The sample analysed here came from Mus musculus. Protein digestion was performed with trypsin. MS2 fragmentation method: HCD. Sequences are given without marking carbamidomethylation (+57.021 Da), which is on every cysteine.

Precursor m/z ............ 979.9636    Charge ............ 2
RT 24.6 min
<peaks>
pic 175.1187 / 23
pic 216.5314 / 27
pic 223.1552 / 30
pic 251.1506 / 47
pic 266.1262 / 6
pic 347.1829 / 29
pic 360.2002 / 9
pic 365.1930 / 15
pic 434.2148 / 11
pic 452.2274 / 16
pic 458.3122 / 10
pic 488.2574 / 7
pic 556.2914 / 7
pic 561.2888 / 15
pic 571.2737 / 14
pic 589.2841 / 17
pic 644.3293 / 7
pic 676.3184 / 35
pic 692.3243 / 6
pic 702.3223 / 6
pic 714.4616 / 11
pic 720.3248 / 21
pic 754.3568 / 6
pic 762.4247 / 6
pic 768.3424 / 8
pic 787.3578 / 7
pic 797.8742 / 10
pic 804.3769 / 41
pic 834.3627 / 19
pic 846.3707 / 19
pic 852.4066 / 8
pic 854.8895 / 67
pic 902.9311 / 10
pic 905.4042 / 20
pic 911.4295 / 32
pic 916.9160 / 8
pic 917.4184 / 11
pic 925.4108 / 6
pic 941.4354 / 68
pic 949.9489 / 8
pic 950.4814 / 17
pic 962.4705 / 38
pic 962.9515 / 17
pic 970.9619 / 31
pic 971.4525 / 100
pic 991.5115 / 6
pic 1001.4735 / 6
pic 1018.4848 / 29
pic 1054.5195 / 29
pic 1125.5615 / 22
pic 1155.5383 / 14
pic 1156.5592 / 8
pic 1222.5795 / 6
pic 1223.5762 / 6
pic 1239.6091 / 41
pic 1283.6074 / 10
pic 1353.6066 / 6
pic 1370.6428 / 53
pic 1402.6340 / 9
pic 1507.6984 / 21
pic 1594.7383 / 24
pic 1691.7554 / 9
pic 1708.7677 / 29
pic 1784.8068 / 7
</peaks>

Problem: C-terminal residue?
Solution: That is arginine (R).

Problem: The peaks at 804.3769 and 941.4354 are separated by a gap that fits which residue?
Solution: Gap 137.0585: histidine (H), residue mass 137.0589.

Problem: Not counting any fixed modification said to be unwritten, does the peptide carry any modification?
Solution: No.

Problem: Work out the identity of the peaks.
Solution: y1 175.12 | y3 360.20 | y4 488.26 | y6 676.32 | y7 804.38 | y8 941.44 | y9 1054.52 | y10 1125.56 | y11 1239.61 | y12 1370.64 | y13 1507.70 | y13(2+) 754.36 | y14 1594.74 | y14(2+) 797.87 | y15 1708.77 | y15(2+) 854.89 | y16(2+) 911.43 | b2 251.15 | b3 365.19 | b4 452.23 | b5 589.28 | b6 720.32 | b7 834.36 | b8 905.40 | b9 1018.48 | b10 1155.54 | b11 1283.61 | b16 1784.81 | y7-NH3 787.36 | y11-NH3 1222.58 | y12-NH3 1353.61 | y15-NH3 1691.76 | y15-NH3(2+) 846.37 | b3-H2O 347.18 | b4-H2O 434.21 | b5-H2O 571.27 | a2 223.16 | a5 561.29 | a6 692.32 | precursor-H2O(2+) 970.96 | precursor-NH3(2+) 971.45 | int(HQ) 266.13 | y11-NH3 isotope 1223.58

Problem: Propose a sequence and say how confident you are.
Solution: HLNSHMNALHQGMQANR
Estimated confidence: secure, 99%

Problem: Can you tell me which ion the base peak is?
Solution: That's precursor-NH3(2+) at m/z 971.4525, in other words the whole peptide after loss of ammonia.

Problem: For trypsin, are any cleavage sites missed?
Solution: It has none.

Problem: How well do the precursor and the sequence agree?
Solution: Referenced to the computed m/z of 979.9629, the error is +0.8 ppm.